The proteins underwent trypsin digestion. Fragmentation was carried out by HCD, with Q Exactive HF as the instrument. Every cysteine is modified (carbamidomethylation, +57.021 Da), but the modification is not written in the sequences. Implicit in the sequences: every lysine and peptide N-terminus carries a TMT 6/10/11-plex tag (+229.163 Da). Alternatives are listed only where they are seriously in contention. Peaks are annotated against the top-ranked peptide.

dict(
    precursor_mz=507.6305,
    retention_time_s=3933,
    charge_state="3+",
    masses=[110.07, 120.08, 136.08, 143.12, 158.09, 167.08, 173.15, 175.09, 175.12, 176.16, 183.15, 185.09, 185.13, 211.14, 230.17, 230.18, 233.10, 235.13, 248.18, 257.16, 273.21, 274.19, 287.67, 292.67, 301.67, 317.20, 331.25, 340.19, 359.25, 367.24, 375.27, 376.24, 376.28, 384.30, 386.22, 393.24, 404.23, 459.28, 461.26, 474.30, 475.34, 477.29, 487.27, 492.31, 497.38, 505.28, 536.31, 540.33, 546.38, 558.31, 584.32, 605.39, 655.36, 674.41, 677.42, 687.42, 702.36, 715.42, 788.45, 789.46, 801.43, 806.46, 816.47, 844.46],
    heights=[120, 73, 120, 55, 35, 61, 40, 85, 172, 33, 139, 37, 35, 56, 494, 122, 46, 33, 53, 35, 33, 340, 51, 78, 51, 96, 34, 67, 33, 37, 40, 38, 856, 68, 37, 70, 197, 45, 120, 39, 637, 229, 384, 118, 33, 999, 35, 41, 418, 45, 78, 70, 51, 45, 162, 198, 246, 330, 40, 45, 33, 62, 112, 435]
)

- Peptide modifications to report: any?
  Nope.

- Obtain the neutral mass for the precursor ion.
  1519.870 Da [(m/z − 1.00728) × 3].

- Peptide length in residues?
  10 residues in total.

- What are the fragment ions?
  y1 = 376.28, y2 = 475.34, y3 = 546.38, y4 = 677.42, y5 = 806.46, b1 = 317.20, b2 = 404.23, b3 = 505.28, b5 = 715.42, b6 = 844.46, y1-NH3 = 359.25, y5-H2O = 788.45, b2-H2O = 386.22, b3-H2O = 487.27, b4-H2O = 584.32, a2 = 376.24, a3 = 477.29, a5 = 687.42, a6 = 816.47, internal PI-CO = 183.15, internal PI = 211.14, internal PIE = 340.19, intact tag = 230.17

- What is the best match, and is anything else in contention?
  SSTPIEMAVK (very strong)

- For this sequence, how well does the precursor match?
  Theoretical m/z = 507.6301, thus error = +0.7 ppm.

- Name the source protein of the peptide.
  CTP synthase 2 (CTPS2, Q9NRF8), residues 218 to 227.

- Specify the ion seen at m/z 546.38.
  At m/z 546.38: y3, corresponding to the last 3 residues (AVK), charge 1+.